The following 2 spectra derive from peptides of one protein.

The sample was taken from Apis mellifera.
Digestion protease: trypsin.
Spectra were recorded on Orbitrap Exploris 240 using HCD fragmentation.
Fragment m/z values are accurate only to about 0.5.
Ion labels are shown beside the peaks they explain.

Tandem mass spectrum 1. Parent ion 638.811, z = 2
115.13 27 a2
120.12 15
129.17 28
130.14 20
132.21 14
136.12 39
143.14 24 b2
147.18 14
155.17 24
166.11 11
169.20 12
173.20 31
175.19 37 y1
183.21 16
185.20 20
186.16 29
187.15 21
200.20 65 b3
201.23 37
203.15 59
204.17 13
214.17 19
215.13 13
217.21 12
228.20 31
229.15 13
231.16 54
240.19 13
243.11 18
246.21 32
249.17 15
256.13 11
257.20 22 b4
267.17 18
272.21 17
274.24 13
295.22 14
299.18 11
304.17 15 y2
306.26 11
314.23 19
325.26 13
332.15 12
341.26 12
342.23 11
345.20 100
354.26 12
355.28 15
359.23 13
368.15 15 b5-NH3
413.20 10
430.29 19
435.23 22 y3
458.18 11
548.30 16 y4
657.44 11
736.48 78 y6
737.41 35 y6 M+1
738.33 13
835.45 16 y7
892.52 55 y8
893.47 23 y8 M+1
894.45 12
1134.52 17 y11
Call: AAGGQGVGMIMER
Conf.: 99%

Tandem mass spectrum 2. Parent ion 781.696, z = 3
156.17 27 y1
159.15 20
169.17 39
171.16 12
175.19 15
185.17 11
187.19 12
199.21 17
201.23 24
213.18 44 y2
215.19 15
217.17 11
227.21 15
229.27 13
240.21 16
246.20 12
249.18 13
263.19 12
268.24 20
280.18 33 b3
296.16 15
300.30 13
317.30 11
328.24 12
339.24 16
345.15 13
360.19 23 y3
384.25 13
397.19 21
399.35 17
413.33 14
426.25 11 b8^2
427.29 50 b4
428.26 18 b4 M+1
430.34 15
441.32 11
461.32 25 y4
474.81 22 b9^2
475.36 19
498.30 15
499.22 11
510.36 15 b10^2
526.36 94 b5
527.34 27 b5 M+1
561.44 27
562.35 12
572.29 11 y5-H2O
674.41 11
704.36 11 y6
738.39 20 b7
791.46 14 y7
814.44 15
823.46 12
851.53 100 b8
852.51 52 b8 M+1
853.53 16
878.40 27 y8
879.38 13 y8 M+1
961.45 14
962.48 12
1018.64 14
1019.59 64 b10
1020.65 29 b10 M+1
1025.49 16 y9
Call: AAHFVPDLPAVAEFSSNETM(ox)GH
Conf.: 99%

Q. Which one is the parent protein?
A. acetyl-CoA C-acyltransferase (551775, A0A7M7RCD8).

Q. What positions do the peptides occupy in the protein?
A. AAHFVPDLPAVAEFSSNETMGH (192-213), AAGGQGVGMIMER (448-460).

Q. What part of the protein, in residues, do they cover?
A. In residues: 35 of 466, or 8%.